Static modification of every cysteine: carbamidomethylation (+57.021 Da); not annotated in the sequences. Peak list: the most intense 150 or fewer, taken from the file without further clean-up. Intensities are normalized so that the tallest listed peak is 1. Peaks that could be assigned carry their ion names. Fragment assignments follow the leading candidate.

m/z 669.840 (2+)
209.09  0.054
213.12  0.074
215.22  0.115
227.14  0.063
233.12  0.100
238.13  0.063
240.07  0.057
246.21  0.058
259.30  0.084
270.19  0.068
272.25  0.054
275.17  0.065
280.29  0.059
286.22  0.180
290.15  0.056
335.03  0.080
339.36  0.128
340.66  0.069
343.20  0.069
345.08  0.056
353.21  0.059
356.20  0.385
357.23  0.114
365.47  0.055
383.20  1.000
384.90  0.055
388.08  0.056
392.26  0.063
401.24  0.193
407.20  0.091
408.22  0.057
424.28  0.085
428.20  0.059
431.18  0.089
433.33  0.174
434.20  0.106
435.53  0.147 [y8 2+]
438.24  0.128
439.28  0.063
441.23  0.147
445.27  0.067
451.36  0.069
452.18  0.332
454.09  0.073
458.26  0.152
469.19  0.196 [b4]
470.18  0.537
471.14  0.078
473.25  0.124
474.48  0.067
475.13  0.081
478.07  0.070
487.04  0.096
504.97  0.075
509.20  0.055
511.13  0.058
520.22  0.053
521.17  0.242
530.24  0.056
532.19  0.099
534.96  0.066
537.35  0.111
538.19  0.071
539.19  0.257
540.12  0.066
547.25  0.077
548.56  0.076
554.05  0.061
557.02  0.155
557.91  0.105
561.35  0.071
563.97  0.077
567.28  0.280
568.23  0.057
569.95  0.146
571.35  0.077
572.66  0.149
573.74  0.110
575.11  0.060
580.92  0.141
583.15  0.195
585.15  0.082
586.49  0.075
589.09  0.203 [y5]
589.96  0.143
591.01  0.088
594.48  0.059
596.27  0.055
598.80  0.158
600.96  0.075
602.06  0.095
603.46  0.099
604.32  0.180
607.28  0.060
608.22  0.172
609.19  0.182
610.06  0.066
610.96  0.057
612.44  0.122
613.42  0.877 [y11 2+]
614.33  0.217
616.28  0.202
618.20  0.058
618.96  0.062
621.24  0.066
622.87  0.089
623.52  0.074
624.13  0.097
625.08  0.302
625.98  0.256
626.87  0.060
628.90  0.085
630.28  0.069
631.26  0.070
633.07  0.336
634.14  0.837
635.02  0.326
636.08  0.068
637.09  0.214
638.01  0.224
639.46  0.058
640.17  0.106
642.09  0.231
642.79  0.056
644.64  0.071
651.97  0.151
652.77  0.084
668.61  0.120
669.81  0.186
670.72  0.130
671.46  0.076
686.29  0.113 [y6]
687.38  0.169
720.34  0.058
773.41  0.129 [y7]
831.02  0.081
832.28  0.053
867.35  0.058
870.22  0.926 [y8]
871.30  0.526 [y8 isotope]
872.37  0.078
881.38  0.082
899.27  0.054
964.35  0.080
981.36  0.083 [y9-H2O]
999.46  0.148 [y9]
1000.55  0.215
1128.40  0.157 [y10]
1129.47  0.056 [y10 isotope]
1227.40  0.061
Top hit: IPEEPSPEELAK (secure)
Modifications: none
Molecular formula: C59H95N13O22
Theoretical neutral mass: 1337.6715 Da
Bond coverage: 7 of 11
Protein: Formate dehydrogenase-O major subunit (fdoG, A0A140FVZ1)
Residues: 687-698
Taxon: Pseudomonas putida
Precursor neutral mass: 1337.665 Da
Residues whose order the peaks leave open: E8-K12

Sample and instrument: Organism(s): Pseudomonas putida KT2440. Digest: trypsin. Instrument: LTQ Orbitrap Velos; fragmentation: CID. Fragments were measured at unit resolution, so match them within 0.5 m/z.